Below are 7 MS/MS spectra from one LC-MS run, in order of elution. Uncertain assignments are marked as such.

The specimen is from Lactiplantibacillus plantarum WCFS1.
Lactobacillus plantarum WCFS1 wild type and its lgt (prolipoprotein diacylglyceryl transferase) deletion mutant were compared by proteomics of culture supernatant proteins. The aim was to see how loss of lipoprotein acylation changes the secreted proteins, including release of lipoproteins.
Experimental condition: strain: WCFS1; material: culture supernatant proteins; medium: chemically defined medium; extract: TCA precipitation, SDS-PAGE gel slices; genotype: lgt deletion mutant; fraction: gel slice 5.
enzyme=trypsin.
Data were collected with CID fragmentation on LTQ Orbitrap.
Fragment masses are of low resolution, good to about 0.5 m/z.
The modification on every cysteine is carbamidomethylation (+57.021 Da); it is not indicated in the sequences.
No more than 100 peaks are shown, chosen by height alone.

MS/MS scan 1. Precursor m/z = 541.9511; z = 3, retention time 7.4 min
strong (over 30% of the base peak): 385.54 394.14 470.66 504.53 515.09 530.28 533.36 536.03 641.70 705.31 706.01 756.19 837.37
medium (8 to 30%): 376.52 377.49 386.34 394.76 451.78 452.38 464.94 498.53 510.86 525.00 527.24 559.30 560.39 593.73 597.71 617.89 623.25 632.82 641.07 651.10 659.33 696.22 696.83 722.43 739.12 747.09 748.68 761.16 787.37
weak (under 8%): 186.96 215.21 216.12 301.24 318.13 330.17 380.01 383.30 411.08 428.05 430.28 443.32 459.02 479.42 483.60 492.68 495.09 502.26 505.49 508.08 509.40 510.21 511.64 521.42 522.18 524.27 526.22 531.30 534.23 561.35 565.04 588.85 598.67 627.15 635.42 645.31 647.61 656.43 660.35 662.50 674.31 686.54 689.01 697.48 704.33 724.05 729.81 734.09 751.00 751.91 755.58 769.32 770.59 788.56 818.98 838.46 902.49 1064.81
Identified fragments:
mz,ion
318.13,y3 +NGK
560.39,y5 +NK
659.33,y6 +V
787.37,y7 +Q
394.14,y7^2
902.49,y8 +N[Deamidated]
451.78,y8^2
533.36,y9^2 +Y
597.71,y10^2 +E
641.70,y11^2 +S
705.31,y12^2 +K
470.66,y12^3
756.19,y13^2 +T
504.53,y13^3
215.21,b2 +IT
430.28,b4 +KS
559.30,b5 +E
722.43,b6 +Y
837.37,b7 +N[Deamidated]
747.09,y13-H2O^2
704.33,b6-H2O
536.03,parent-H2O^3
561.35,y5 M+1
660.35,y6 M+1
788.56,y7 M+1
838.46,b7 M+1
Plausible peptides: {"ITKSEYN[Deamidated]QVNKNGK": 0.95}

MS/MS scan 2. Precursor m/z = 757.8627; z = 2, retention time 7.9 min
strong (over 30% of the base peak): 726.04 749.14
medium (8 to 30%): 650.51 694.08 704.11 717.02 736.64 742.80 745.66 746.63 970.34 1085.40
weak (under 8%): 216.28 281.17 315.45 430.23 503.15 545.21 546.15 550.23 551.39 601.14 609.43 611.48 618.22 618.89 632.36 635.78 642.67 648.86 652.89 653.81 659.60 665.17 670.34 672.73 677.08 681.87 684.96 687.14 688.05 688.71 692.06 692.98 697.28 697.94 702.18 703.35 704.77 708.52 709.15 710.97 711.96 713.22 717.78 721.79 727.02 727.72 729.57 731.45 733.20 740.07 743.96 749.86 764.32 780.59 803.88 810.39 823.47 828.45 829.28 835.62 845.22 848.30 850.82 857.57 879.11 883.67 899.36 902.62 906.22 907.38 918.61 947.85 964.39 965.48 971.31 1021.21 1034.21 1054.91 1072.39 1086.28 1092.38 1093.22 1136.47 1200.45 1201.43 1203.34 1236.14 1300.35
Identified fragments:
mz,ion
550.23,y4
665.17,y5 +N[Deamidated]
899.36,y7 +AY
970.34,y8 +A
1085.40,y9 +D
1200.45,y10 +D
650.51,y11^2 +V
430.23,b4
545.21,b5 +D
965.48,b9
749.14,parent-H2O^2
546.15,b5 M+1
971.31,y8 M+1
1086.28,y9 M+1
1201.43,y10 M+1
Plausible peptides: {"SKVDDAAYN[Deamidated]KQM[Oxidation]K": 0.65, "SKVDDAAYNKQ[Deamidated]M[Oxidation]K": 0.30}
The fragments leave the site open.

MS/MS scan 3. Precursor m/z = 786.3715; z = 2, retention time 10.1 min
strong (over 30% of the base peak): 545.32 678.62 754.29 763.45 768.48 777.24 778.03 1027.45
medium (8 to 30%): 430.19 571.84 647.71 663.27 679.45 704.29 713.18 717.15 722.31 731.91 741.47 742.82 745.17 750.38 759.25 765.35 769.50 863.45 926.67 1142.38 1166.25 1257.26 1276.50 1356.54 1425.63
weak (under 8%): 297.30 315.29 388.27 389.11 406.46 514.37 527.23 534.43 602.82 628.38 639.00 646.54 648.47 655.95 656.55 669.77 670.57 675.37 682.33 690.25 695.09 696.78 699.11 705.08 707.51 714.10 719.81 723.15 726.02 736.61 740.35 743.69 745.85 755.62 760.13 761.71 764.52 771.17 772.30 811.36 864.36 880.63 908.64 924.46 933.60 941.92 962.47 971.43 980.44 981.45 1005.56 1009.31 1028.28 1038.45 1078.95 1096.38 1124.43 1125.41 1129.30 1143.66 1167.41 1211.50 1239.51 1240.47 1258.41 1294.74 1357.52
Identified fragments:
mz,ion
534.43,y4
811.36,y6 +YN
1027.45,y8 +TS[Formyl]
1142.38,y9 +D
571.84,y9^2
1257.26,y10 +D
1356.54,y11 +V
678.62,y11^2
742.82,y12^2 +K
315.29,b3 +SKV
430.19,b4 +D
545.32,b5 +D
924.46,b8 +TS[Formyl]Y
1038.45,b9 +N
1166.25,b10 +K
647.71,b11^2 +Q
1425.63,b12 +M
713.18,b12^2
1124.43,y9-H2O
1125.41,y9-NH3
1239.51,y10-H2O
527.23,b5-H2O
628.38,b6-H2O
1276.50,b11-H2O
777.24,parent-H2O^2
1028.28,y8 M+1
1167.41,b10 M+1
1258.41,y10 M+1
1357.52,y11 M+1
Plausible peptides: {"SKVDDTS[Formyl]YNKQMK": 0.90}

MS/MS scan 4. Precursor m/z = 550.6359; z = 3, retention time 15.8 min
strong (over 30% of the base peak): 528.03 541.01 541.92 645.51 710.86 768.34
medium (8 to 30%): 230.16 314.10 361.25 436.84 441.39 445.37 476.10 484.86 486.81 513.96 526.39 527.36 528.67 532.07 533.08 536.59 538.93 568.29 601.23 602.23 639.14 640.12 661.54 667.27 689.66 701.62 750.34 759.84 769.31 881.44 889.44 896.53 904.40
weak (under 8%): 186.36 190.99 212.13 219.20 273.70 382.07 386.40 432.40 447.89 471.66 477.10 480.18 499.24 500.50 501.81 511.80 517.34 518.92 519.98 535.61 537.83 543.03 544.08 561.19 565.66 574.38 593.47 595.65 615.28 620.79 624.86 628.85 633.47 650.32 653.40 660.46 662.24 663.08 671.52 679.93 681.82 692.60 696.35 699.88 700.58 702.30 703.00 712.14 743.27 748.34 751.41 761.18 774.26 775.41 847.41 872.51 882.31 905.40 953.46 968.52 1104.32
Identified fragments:
mz,ion
661.54,y6
775.41,y7 +N
889.44,y8 +N
445.37,y8^2
602.23,y11^2 +ITV
710.86,y13^2 +MS
230.16,b2 +TK
561.19,b5 +MSI
662.24,b6 +T
212.13,b2-H2O
361.25,y3 or b3
645.51,y12^2 or b12^2
Plausible peptides: {"TKMSITVNNN[Deamidated]GKITK": 0.80, "TKMSITVNN[Deamidated]NGKITK": 0.10, "TKMSITVN[Deamidated]NNGKITK": 0.05}
The fragments leave the site open.

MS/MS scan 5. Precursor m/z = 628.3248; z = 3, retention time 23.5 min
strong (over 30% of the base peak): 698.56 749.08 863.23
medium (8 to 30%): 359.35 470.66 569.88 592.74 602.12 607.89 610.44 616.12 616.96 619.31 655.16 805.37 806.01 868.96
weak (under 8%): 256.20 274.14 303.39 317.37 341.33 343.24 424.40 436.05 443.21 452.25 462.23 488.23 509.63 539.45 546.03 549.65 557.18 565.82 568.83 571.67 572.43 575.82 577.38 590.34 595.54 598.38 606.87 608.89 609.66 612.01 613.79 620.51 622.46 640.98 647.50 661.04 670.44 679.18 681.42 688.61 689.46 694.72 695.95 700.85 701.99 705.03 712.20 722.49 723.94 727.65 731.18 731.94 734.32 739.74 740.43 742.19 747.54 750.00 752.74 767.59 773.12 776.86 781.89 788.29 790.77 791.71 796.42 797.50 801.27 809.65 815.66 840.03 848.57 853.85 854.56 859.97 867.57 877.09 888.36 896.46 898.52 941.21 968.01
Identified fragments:
mz,ion
655.16,y11^2
698.56,y12^2 +S
749.08,y13^2 +T
805.37,y14^2 +L
863.23,y15^2 +D
274.14,b3 +GTD
488.23,b5 +LT
Plausible peptides: {"GTDLTSATFNDIKTN[Deamidated]KR": 0.85, "GTDLTSATFN[Deamidated]DIKTNKR": 0.10}
The fragments leave the site open.

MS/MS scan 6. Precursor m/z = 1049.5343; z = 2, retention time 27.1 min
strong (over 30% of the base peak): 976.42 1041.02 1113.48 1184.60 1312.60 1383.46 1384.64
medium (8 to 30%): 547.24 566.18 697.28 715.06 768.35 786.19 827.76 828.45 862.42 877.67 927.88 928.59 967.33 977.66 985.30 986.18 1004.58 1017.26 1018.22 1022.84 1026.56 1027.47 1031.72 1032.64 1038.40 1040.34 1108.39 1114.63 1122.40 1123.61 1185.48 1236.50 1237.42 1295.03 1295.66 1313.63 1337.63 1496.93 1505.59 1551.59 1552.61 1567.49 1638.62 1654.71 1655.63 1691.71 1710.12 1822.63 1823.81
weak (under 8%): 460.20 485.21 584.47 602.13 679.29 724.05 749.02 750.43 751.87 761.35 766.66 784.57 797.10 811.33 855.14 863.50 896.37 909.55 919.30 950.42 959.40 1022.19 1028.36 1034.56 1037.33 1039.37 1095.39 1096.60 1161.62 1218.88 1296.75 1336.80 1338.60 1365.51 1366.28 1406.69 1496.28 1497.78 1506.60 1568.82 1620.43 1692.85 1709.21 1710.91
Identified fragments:
mz,ion
460.20,y4
547.24,y5 +S
761.35,y7 +S[Formyl]V
862.42,y8 +T
976.42,y9 +N
1113.48,y10 +H
1184.60,y11 +A
1312.60,y12 +Q
1383.46,y13 +A
749.02,y14^2 +I
1567.49,y15 +A
784.57,y15^2
1654.71,y16 +S
827.76,y16^2
877.67,y17^2 +V
927.88,y18^2 +T
602.13,b7
715.06,b8 +I
786.19,b9 +A
985.30,b11 +QA
1122.40,b12 +H
1236.50,b13 +N
1337.63,b14 +T
1551.59,b16 +S[Formyl]V
1638.62,b17 +S
1822.63,b19 +AI
959.40,y9-NH3
1095.39,y10-H2O
1365.51,y13-H2O
697.28,b8-H2O
768.35,b9-H2O
896.37,b10-H2O
967.33,b11-H2O
1691.71,b18-H2O
1040.34,parent-H2O^2
863.50,y8 M+1
986.18,b11 M+1
1114.63,y10 M+1
1185.48,y11 M+1
1313.63,y12 M+1
1338.60,b14 M+1
1384.64,y13 M+1
1552.61,b16 M+1
1655.63,y16 M+1
1692.85,b18-H2O M+1
1823.81,b19 M+1
Plausible peptides: {"AGDTVSAIAQAHNTS[Formyl]VSAIEK": 0.70, "AGDTVSAIAQAHNTSVS[Formyl]AIEK": 0.15}
The fragments leave the site open.

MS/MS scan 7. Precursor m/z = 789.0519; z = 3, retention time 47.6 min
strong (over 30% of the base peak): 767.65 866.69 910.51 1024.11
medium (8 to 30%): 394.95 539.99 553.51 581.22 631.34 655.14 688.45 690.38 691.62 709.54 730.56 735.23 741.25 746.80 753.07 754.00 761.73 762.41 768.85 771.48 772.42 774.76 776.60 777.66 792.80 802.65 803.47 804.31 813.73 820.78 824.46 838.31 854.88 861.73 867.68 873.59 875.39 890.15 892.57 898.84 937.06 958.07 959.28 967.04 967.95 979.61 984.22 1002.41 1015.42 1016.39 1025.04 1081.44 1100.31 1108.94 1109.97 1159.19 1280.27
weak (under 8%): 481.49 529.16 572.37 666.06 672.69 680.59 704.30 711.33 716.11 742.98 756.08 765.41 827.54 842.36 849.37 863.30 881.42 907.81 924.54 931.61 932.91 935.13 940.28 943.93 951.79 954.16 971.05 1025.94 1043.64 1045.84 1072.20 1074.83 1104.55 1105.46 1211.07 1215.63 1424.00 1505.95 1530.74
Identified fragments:
mz,ion
581.22,y4
709.54,y5 +K
1104.55,y8 +YMT
688.45,y11^2 +GLT
753.07,y12^2 +E
802.65,y13^2 +V
838.31,y14^2 +A
866.69,y15^2 +G
967.04,y17^2 +NS
1024.11,y18^2 +N
690.38,b7
892.57,b17^2
1109.97,b20^2 +WFT
924.54,y7-NH3
529.16,b5-NH3
842.36,b9-H2O
1105.46,y8 M+1
Plausible peptides: {"M[Oxidation]GLNNSGAVEGLTYMTKWFTK selected as M+1": 0.70}